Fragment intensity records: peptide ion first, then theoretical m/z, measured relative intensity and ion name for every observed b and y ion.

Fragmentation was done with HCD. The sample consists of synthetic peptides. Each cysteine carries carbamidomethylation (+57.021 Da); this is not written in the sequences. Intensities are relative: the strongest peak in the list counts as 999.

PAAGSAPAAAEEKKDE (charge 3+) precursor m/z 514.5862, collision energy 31
[148.06,180] <y1>
[169.10,679] <b2>
[240.13,280] <b3>
[260.14,20] <y4²⁺>
[263.09,50] <y2>
[297.16,110] <b4>
[324.66,20] <y5²⁺>
[384.19,80] <b5>
[389.18,30] <y6²⁺>
[391.18,140] <y3>
[424.70,180] <y7²⁺>
[455.22,470] <b6>
[460.22,170] <y8²⁺>
[495.74,30] <y9²⁺>
[519.28,160] <y4>
[544.27,869] <y10²⁺>
[552.28,30] <b7>
[579.79,200] <y11²⁺>
[623.31,360] <b8>
[640.34,30] <b14²⁺>
[648.32,180] <y5>
[651.81,400] <y13²⁺>
[687.33,999] <y14²⁺>
[694.35,110] <b9>
[697.85,40] <b15²⁺>
[722.85,559] <y15²⁺>
[765.39,30] <b10>
[777.36,220] <y6>
[848.40,290] <y7>
[919.44,190] <y8>
[990.47,120] <y9>
[1087.53,380] <y10>
[1158.56,20] <y11>

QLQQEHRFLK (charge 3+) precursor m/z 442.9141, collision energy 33
[147.11,999] <y1>
[242.15,158] <b2>
[260.20,210] <y2>
[282.19,70] <y4²⁺>
[350.72,561] <y5²⁺>
[370.21,88] <b3>
[407.27,158] <y3>
[415.24,158] <y6²⁺>
[479.27,245] <y7²⁺>
[543.30,193] <y8²⁺>
[563.37,368] <y4>
[590.81,245] <b9²⁺>
[599.84,105] <y9²⁺>
[700.43,526] <y5>
[829.47,280] <y6>
[957.53,158] <y7>

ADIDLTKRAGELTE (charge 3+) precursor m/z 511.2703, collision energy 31
[148.06,999] <y1>
[187.07,240] <b2>
[249.11,300] <y2>
[300.16,90] <b3>
[362.19,10] <y3>
[415.18,250] <b4>
[492.78,90] <b9²⁺>
[502.77,40] <y9²⁺>
[521.29,30] <b10²⁺>
[528.27,60] <b5>
[559.31,60] <y10²⁺>
[585.81,320] <b11²⁺>
[616.83,180] <y11²⁺>
[642.35,310] <b12²⁺>
[673.37,280] <y12²⁺>
[692.88,130] <b13²⁺>
[730.88,180] <y13²⁺>
[775.39,20] <y7>
[913.51,20] <b8>
[984.55,160] <b9>
[1004.54,20] <y9>
[1170.61,30] <b11>